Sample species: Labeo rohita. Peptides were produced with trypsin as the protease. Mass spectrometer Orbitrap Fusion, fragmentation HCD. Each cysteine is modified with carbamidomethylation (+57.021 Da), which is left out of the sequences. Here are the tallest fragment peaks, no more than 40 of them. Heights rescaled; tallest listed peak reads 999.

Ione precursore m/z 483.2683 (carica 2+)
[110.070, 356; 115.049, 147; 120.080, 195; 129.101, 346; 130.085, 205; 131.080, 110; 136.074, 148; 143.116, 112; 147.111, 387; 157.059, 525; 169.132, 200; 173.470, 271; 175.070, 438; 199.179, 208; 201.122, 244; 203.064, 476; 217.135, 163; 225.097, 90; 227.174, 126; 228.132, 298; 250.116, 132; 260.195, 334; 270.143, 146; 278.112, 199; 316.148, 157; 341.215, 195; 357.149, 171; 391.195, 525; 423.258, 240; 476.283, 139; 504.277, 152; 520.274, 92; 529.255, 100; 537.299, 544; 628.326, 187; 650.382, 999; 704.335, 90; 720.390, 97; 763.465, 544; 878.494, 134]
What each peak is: y1 +K (147.111); y2 +I (260.195); y3 +Y (423.258); y4 +N (537.299); y5 +L (650.382); y6 +I (763.465); y7 +D (878.494); b2 +SD (203.064); b3 +I (316.148); y1-H2O (129.101); y1-NH3 (130.085); y4-NH3 (520.274); a2 (175.070); internal-IL-CO (199.179); internal-IL (227.174); internal-LN (228.132); internal-NY-CO (250.116); internal-NY (278.112); internal-ILN (341.215); internal-LNY (391.195); internal-ILNY (504.277); immonium Y (136.074)
Suggested sequence: SDILNYIK
ID confidence: 0.99
Mods: none
Chemical formula: C44H72N10O14
Monoisotopic mass: 964.5229 Da
Mass error: -0.9 ppm
Share of listed intensity explained: 67%
Backbone bonds with an ion: 7 of 7
Measured neutral mass: 964.522 Da
Stretches of unproven order: none